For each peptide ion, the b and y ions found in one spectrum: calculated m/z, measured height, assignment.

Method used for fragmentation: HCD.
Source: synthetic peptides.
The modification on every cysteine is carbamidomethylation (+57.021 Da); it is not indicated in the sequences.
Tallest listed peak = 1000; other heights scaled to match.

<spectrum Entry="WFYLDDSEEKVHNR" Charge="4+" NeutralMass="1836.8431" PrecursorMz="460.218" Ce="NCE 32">
<MZ>175.119 213.614 289.162 327.196 333.505 334.155 391.717 426.221 456.238 497.218 499.754 525.289 557.268 614.781 653.384 671.323 752.855 782.427 911.469</MZ>
<rel>490 60 370 230 90 410 360 1000 200 220 820 790 670 950 360 510 110 270 70</rel>
<annotation>"y1" "y3^2" "y2" "y5^2" "y8^3" "b2" "y6^2" "y3" "y7^2" "b3" "y8^2" "y4" "y9^2" "y10^2" "y5" "y11^2" "y12^2" "y6" "y7"</annotation>
</spectrum>

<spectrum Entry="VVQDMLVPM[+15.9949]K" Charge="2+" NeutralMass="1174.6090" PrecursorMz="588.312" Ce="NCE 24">
<MZ>199.144 327.203 391.201 442.230 489.243 490.269 538.778 573.270 603.353 686.354 734.394 785.423 849.421 882.475 977.479 1076.548</MZ>
<rel>220 170 1000 50 350 280 80 80 140 250 100 240 330 20 530 50</rel>
<annotation>"b2" "b3" "y3" "b4" "y8^2" "y4" "y9^2" "b5" "y5" "b6" "y6" "b7" "y7" "b8" "y8" "y9"</annotation>
</spectrum>

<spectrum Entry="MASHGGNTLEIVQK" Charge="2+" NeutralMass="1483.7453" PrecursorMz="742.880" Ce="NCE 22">
<MZ>275.171 374.240 427.176 556.264 598.325 641.841 998.436 1058.584 1111.520 1210.589 1338.647</MZ>
<rel>400 400 400 200 800 1000 400 800 400 600 200</rel>
<annotation>"y2" "y3" "b4" "b11^2" "y11^2" "y12^2" "b10" "y10" "b11" "b12" "b13"</annotation>
</spectrum>

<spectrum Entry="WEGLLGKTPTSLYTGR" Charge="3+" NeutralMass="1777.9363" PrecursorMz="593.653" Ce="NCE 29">
<MZ>175.119 232.140 316.129 333.188 373.151 399.211 447.738 486.235 496.251 498.261 562.309 590.820 599.319 609.336 647.362 696.367 703.904 732.414 796.936 885.483 894.468 995.516 1123.611 1170.615 1180.632</MZ>
<rel>30 30 310 110 150 10 200 50 310 90 60 230 30 130 320 240 80 1000 340 50 690 310 30 10 80</rel>
<annotation>"y1" "y2" "b2" "y3" "b3" "y7^2" "y8^2" "b4" "y4" "y9^2" "y10^2" "y11^2" "b5" "y5" "y12^2" "y6" "y13^2" "y14^2" "y15^2" "b8" "y8" "y9" "y10" "b11" "y11"</annotation>
</spectrum>

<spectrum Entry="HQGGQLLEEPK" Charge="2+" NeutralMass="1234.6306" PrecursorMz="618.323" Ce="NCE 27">
<MZ>147.113 244.166 266.125 373.208 432.222 502.251 508.226 549.793 615.335 621.310 728.419 734.394 863.437 913.499 970.520 992.480 1089.532 1098.579</MZ>
<rel>91 788 697 91 30 121 61 242 91 91 61 121 182 91 1000 636 61 394</rel>
<annotation>"y1" "y2" "b2" "y3" "b8^2" "y4" "b5" "y10^2" "y5" "b6" "y6" "b7" "b8" "y8" "y9" "b9" "b10" "y10"</annotation>
</spectrum>

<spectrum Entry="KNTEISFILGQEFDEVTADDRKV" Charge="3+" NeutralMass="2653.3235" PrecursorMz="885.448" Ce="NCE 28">
<MZ>118.086 243.145 246.181 402.282 402.714 452.248 467.256 473.235 516.770 517.309 523.798 574.283 586.320 632.336 647.817 673.352 680.859 703.373 712.339 776.368 804.421 804.879 820.420 861.421 876.428 903.489 917.963 933.504 991.497 1032.532 1035.013 1046.588 1091.555 1103.609 1147.559 1156.076 1206.600 1231.668 1263.622 1294.627</MZ>
<rel>100 120 80 230 190 90 110 120 310 260 90 130 350 250 260 130 190 450 110 160 1000 430 440 440 630 400 150 670 120 200 520 530 220 110 350 140 250 90 320 200</rel>
<annotation>"y1" "b2" "y2" "y3" "y7^2" "y8^2" "b8^2" "b4" "y9^2" "y4" "b9^2" "y10^2" "b5" "y5" "y11^2" "b6" "b12^2" "y6" "y12^2" "y13^2" "y7" "y14^2" "b7" "y15^2" "b15^2" "y8" "y16^2" "b8" "y17^2" "y9" "y18^2" "b9" "y19^2" "b10" "y10" "y20^2" "y21^2" "b11" "y22^2" "y11"</annotation>
</spectrum>

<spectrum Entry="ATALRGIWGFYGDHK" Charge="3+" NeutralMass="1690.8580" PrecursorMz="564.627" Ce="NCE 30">
<MZ>147.113 173.092 284.172 310.145 342.214 383.680 399.199 412.190 435.253 456.220 463.764 505.230 513.314 537.298 570.336 619.283 668.333 683.420 724.875 760.394 766.352 773.383 810.918 823.373 869.499 926.521 1009.453 1073.589 1179.558</MZ>
<rel>130 290 500 150 30 130 30 110 80 350 160 120 50 30 90 570 60 520 200 1000 180 20 280 490 120 280 110 100 10</rel>
<annotation>"y1" "b2" "y2" "y5^2" "b7^2" "y6^2" "y3" "y7^2" "b8^2" "y4" "b9^2" "y8^2" "b5" "b10^2" "b6" "y5" "y11^2" "b7" "y12^2" "y13^2" "y6" "b14^2" "y14^2" "y7" "b8" "b9" "y8" "b10" "y10"</annotation>
</spectrum>

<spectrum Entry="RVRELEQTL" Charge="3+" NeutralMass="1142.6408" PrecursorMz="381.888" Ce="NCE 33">
<MZ>132.102 206.643 233.150 271.164 327.706 392.227 412.278 456.257 506.780 654.405 783.447</MZ>
<rel>230 30 50 300 230 1000 20 490 40 10 40</rel>
<annotation>"y1" "b3^2" "y2" "b4^2" "b5^2" "b6^2" "b3" "b7^2" "b8^2" "b5" "b6"</annotation>
</spectrum>